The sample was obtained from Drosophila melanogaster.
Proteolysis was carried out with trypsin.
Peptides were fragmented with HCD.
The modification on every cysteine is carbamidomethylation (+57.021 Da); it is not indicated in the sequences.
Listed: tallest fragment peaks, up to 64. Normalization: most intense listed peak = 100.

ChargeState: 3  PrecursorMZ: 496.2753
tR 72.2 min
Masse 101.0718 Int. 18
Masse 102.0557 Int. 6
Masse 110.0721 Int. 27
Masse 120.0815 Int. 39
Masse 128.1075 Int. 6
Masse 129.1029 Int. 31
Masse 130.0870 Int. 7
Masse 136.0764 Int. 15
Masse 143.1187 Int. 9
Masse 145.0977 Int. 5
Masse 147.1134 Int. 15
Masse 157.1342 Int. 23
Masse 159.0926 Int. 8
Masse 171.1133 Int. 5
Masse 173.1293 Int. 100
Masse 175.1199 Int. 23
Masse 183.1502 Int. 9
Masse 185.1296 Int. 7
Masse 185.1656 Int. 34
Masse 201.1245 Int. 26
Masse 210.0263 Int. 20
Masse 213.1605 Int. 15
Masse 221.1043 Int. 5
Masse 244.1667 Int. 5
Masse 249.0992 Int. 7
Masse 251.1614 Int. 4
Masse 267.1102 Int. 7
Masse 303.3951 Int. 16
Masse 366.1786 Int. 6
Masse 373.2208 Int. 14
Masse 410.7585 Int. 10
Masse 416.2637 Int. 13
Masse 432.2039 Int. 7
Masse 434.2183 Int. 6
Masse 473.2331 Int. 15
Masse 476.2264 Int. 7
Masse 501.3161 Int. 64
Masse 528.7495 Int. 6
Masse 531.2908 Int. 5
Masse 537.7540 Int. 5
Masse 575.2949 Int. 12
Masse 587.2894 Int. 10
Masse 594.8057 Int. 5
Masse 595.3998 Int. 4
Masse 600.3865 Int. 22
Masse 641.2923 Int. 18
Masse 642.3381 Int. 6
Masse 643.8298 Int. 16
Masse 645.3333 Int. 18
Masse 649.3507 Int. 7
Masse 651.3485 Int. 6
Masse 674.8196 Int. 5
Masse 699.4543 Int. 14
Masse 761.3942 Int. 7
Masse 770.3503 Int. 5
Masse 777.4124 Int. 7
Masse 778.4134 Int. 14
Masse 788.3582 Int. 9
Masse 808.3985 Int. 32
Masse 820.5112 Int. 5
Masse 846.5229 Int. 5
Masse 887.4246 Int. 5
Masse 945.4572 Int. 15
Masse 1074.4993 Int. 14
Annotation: 147.1134 (y(1) +K), 501.3161 (y(4) +PTR), 251.1614 (y(4)²⁺), 600.3865 (y(5) +V), 699.4543 (y(6) +V), 846.5229 (y(7) +F), 641.2923 (b(7)), 788.3582 (b(8) +F), 887.4246 (b(9) +V), 129.1029 (y(1)-H2O), 130.0870 (y(1)-NH3), 366.1786 (b(5)-H2O), 770.3503 (b(8)-H2O), 171.1133 (a(2)), 101.0718 (Imm-Q), 102.0557 (Imm-E), 120.0815 (Imm-F)
ID: TPGGAQEFVVPTRK, probable, 90%
Mods: none
Molecular formula: C66H107N19O20
Monoisotopic mass: 1485.7940 Da
Precursor mass error: +6.8 ppm
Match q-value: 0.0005
Source protein: Aspartyl-tRNA synthetase, mitochondrial, isoform D (AspRS-m, M9PDL2)
Residues: 631-644
Residues the ladder does not order: T1-E7, P11-R13